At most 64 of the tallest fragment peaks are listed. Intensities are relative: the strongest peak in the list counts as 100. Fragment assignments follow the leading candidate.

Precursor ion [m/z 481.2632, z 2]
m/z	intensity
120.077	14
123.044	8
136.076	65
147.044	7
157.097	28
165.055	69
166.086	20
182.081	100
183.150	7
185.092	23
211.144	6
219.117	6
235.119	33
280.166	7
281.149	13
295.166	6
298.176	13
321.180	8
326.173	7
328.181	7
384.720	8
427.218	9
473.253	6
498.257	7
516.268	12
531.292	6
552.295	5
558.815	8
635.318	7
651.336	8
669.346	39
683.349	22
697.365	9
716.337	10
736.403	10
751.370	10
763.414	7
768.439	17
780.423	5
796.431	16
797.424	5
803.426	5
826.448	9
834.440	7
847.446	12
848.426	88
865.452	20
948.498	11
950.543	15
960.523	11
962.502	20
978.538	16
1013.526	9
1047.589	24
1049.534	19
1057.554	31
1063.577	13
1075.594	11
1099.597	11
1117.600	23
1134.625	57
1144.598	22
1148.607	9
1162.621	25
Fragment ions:
166.086: y(1)
751.370: y(7)
848.426: y(8)
211.144: b(2)
697.365: b(7)
796.431: b(8)
183.150: a(2)
768.439: a(8)
Possible sequences:
  IPERGSGVF [0.90]
Modifications: none
Calculated monoisotopic mass: 960.5029 Da
Precursor mass error: +9.3 ppm
Intensity explained: 15%
Bonds covered: 4 of 8
Taxon: Homo sapiens
Precursor neutral mass: 960.512 Da
Order not fixed by the main ion series: E3-G7

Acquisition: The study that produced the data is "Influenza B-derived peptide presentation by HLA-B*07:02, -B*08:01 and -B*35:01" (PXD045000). Taxon: Homo sapiens. Conditions of this sample: strain: C1R.B*35:01; material: B-lymphoblastoid cells; genotype: transfected with HLA-B*35:01; treatment: uninfected; extract: HLA class I peptides immunopurified with W6/32 antibody; fraction: pool 6. Which protease was used? None; the peptides were measured undigested. Acquired on Q Exactive.